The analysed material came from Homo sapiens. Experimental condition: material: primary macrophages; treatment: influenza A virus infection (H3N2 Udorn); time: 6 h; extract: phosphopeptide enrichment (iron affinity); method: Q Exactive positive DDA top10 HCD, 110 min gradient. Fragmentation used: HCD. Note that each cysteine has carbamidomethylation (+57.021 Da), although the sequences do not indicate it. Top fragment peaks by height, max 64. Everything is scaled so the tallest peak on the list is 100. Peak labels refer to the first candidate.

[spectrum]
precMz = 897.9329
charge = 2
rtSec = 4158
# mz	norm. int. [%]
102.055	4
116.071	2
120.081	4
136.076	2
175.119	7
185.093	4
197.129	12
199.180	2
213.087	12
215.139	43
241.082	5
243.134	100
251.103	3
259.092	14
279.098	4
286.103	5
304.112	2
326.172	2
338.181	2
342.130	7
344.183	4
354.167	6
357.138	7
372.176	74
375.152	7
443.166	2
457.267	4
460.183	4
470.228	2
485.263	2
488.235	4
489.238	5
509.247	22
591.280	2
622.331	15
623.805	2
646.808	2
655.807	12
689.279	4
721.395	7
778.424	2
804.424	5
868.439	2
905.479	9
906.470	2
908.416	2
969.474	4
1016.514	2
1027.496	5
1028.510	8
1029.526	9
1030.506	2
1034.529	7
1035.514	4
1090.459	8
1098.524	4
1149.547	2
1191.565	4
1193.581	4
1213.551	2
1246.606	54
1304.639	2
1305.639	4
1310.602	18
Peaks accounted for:
mz,ion
243.134,b2
372.176,b3
1246.606,y11-CH4SO
215.139,a2
509.247,y4
1310.602,y11
622.331,y5
259.092,internal-EE
655.807,y11++
213.087,internal-PD
905.479,y8-CH4SO
175.119,y1
342.130,internal-PDE
1034.529,y9-CH4SO
721.395,y6
354.167,b3-H2O
241.082,internal-EE-H2O
969.474,y8
102.055,E immonium
689.279,internal-PDETM(ox)V
1098.524,y9
457.267,a4
185.093,internal-PD-CO
344.183,a3
326.172,internal-IPD
1149.547,y10-CH4SO
1213.551,y10
136.076,Y immonium
623.805,y11-CH4SO++
868.439,y7
338.181,y2
485.263,b4
Hits: {"IEEIPDETM(ox)VIGNYR": "99%"}
Mass error: +0.4 ppm
Intensity explained: 78%
Backbone bonds with an ion: 12 of 14
Measured neutral mass: 1793.851 Da
Residues the ladder does not order: I1-E2, G12-N13